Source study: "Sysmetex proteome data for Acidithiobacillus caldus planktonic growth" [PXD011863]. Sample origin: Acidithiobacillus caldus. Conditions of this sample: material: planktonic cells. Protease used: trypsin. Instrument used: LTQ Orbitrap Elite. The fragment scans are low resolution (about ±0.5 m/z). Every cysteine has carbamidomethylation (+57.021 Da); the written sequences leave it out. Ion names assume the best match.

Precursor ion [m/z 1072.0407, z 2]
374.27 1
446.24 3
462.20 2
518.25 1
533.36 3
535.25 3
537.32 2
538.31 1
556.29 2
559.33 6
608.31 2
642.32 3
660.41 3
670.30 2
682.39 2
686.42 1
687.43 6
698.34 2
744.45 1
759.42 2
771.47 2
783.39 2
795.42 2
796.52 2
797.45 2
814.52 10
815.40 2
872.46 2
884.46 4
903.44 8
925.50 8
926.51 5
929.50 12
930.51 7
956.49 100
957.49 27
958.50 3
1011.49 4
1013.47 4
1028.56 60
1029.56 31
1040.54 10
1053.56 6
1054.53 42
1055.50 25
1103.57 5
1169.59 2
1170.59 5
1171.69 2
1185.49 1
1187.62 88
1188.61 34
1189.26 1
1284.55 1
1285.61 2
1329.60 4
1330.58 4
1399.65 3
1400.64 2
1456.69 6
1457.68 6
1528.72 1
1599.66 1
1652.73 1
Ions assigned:
y6+: 686.42
y7+: 814.52
y9+: 1040.54
y10+: 1187.62
y12+: 1399.65
y13+: 1456.69
y19++: 1028.56
b7+: 687.43
b10+: 956.49
b11+: 1103.57
b13+: 1329.60
b14+: 1457.68
b15+: 1528.72
y7-NH3+: 797.45
y8-H2O+: 925.50
y10-H2O+: 1169.59
y10-NH3+: 1170.59
y11-NH3+: 1285.61
b7-NH3+: 670.30
a5+: 446.24
y7+ isotope: 815.40
b10+ isotope: 957.49
y10-NH3+ isotope: 1171.69
y10+ isotope: 1188.61
b13+ isotope: 1330.58
y12+ isotope: 1400.64
Top hit: SMAALGRGPDFPEQAQQLAR, 90%
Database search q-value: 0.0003